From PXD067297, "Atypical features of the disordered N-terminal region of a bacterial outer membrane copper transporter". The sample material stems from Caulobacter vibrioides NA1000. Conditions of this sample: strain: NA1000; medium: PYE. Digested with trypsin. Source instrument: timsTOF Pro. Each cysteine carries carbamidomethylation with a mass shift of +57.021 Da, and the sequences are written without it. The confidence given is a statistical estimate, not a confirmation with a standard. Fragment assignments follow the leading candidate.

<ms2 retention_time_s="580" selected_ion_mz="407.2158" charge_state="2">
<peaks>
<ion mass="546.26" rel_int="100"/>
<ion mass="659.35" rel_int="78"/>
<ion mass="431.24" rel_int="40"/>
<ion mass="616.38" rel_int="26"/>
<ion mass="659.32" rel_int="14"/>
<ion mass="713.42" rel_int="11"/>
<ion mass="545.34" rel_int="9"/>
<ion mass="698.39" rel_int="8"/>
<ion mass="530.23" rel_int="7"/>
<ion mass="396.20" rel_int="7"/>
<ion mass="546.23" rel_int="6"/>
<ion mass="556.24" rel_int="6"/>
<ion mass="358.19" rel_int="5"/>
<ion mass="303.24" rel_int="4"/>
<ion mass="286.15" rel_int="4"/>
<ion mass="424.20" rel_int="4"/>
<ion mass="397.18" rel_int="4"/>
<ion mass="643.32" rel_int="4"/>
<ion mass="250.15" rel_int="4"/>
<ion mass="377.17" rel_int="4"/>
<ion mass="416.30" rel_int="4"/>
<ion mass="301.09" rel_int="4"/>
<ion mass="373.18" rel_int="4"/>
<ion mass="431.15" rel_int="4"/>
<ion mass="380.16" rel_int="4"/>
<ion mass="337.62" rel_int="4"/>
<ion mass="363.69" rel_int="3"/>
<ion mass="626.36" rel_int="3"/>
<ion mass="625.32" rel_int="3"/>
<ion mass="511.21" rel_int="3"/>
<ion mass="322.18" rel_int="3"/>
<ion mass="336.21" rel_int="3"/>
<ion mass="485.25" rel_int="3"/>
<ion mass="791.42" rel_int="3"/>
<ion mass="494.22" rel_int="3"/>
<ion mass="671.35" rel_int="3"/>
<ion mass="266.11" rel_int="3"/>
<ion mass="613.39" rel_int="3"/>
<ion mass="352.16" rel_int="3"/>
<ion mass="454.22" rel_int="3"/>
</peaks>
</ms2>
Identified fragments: b3-H2O 250.15, y2-NH3 286.15, y3 431.24, b5-NH3 494.22, y4 546.26, y5 659.35
First choice: GPIDQQR [0.85] / anything else [0.15]
PTMs: none | Precursor error: +3.7 ppm | Explained intensity: 56% | Bonds covered: 3 of 6 | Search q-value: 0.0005 | Taxon: Caulobacter vibrioides | Observed mass: 812.417 Da